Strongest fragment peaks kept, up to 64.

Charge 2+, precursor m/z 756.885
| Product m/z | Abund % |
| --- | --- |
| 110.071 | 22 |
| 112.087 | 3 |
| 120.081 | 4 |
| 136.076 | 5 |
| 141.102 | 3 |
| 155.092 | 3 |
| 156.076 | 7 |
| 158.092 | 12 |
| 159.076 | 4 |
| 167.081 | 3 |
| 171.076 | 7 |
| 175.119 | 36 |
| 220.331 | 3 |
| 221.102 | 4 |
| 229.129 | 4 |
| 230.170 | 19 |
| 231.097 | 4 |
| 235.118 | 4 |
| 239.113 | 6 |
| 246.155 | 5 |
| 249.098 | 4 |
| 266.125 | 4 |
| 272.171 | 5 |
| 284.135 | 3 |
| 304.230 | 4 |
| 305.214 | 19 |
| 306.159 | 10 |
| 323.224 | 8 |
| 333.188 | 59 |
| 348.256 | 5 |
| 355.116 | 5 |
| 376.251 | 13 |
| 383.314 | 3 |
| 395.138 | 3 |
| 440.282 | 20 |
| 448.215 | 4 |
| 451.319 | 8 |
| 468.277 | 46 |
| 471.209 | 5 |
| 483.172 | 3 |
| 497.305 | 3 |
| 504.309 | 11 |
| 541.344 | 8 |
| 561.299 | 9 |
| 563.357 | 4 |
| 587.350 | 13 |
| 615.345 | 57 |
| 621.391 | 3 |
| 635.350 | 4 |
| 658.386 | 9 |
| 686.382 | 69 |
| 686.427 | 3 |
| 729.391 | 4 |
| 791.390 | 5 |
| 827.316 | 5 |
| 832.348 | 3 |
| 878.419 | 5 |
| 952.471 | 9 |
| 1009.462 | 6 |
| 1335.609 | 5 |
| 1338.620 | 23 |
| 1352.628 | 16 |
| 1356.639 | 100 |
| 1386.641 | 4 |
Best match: [TMTpro]-AQMSTEIDSAR (0.99)
Modifications: a TMTpro tag on the N-terminus
Matched intensity: 27%
Bonds covered: 9 of 10
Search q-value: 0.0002
From protein: Telomere-associated protein RIF1 (Rif1, Q6PR54)
Residues whose order the peaks leave open: T5-E6
Fragment assignments: 175.119 -> y_1; 246.155 -> y_2; 333.188 -> y_3; 448.215 -> y_4; 561.299 -> y_5; 791.390 -> y_7; 878.419 -> y_8; 1009.462 -> y_9; 376.251 -> b_1; 504.309 -> b_2; 635.350 -> b_3; 952.471 -> b_6; 158.092 -> y_1-NH3; 229.129 -> y_2-NH3; 348.256 -> a_1; 112.087 -> imm R-NH3; 305.214 -> tag ion

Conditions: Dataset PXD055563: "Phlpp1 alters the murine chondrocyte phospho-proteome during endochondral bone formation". Sample organism: Mus musculus. Sample conditions: material: chondrocytes; extract: total protein (unenriched); fraction: 05. The protein sample was treated with trypsin for digestion. Instrument = Orbitrap Fusion Lumos.